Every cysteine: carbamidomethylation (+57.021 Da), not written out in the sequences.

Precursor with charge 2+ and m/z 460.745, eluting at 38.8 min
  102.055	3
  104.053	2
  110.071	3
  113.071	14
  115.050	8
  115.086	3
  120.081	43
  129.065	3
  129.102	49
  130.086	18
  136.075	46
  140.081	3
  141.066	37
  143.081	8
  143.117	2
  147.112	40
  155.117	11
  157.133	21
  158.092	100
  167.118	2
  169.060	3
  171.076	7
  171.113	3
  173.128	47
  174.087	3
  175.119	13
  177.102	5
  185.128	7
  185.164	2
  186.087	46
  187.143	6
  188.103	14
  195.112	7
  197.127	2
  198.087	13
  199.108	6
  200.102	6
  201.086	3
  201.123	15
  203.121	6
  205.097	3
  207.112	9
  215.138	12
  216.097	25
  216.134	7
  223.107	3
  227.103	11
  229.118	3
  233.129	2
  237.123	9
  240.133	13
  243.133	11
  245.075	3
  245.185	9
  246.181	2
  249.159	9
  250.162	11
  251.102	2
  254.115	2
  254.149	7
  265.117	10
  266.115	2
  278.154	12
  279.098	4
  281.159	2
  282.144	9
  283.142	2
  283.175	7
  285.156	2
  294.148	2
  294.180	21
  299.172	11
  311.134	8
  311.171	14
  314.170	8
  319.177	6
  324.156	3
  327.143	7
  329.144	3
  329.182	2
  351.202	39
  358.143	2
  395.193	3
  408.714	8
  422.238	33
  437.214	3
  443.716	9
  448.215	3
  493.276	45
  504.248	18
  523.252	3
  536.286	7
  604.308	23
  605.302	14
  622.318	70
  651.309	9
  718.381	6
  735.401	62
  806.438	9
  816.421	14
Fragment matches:
E immonium	102.055
internal AA-CO	115.086
F immonium	120.081
internal AG	129.065
y1-H2O	129.102
y1-NH3	130.086
internal AA	143.081
y1	147.112
internal AL-CO	157.133
a2	158.092
b2-NH3	169.060
internal GF-CO	177.102
internal AL	185.128
b2	186.087
internal AAG	200.102
internal EA	201.086
internal GF	205.097
internal LE-CO	215.138
internal LE	243.133
b3-H2O	281.159
b3-NH3	282.144
y2	294.180
b3	299.172
internal ALE	314.170
internal EAAG	329.144
y3	351.202
y4	422.238
y5	493.276
y6-H2O	604.308
y6	622.318
y7-NH3	718.381
y7	735.401
y8	806.438
Match: NALEAAGFK
Match confidence: firm
PTMs: none | Formula: C41H65N11O13 | Share of listed intensity explained: 56% | Bond coverage: 8 of 8

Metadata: enzyme=trypsin. Instrument | Q Exactive.